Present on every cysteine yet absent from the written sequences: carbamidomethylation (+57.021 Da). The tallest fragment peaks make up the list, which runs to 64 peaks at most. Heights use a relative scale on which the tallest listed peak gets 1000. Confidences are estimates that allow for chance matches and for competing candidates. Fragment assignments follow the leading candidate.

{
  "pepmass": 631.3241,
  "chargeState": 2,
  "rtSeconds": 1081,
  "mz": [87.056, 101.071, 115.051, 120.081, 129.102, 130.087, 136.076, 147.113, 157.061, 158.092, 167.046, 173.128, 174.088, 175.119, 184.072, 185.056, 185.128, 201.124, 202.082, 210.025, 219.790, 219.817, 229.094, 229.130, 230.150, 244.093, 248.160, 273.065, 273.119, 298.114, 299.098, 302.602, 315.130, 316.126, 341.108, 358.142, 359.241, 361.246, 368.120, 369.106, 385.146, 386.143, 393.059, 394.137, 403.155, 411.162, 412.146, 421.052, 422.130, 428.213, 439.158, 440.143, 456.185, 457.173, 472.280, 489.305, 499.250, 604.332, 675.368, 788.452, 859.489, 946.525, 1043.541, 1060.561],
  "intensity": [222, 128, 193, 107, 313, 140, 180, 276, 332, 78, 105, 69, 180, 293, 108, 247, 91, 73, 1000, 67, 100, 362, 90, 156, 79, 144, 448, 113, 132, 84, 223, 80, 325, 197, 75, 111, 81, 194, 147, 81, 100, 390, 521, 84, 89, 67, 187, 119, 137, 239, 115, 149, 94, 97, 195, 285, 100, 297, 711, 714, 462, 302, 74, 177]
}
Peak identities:
y1 147.113
y2 248.160
y3 361.246
y4 489.305
y5 604.332
y6 675.368
y7 788.452
y8 859.489
y9 946.525
y10 1060.561
b2 202.082
b3 316.126
b4 403.155
y1-H2O 129.102
y1-NH3 130.087
y2-H2O 230.150
y4-NH3 472.280
y10-NH3 1043.541
b2-H2O 184.072
b2-NH3 185.056
b3-H2O 298.114
b3-NH3 299.098
b4-H2O 385.146
b5-H2O 456.185
b5-NH3 457.173
a2 174.088
internal-AL 185.128
internal-NN 229.094
internal-DQ 244.093
internal-NSA 273.119
internal-ADQ 315.130
internal-LADQ 428.213
imm(N) 87.056
imm(Q) 101.071
Assignment: SNNSALADQITK
Confidence: high
PTMs: none; Elemental formula: C51H88N16O21; Theoretical neutral mass: 1260.6310 Da; Mass error: +2.1 ppm; Explained intensity: 64%; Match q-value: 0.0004; Protein: L-dopachrome isomerase (PF3D7_1229400, Q8I5C5); Residues: 72-83; Species: Plasmodium falciparum; Order not shown by the fragments: S1-N2

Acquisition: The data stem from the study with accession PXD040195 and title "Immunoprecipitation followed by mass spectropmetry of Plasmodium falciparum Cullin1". The sample was sourced from Plasmodium falciparum 3D7. Immunoprecipitation–mass spectrometry was used to identify interacting partners of Plasmodium falciparum cullin-1. GFP-Trap pull-downs from parasites expressing endogenously GFP-tagged PfCullin-1 were compared with pull-downs from a GFP-expressing control line, in three independent experiments. Conditions of this sample: material: parasite lysate (asexual erythrocytic stages); genotype: PfCullin-1 GFP knock-in; treatment: GFP-Trap immunoprecipitation; time: asynchronous culture; medium: RPMI 1640-albumax with human erythrocytes; extract: GFP-Trap eluate, in-gel tryptic digest. Digestion enzyme: trypsin. Recorded with HCD fragmentation (instrument: Q Exactive HF).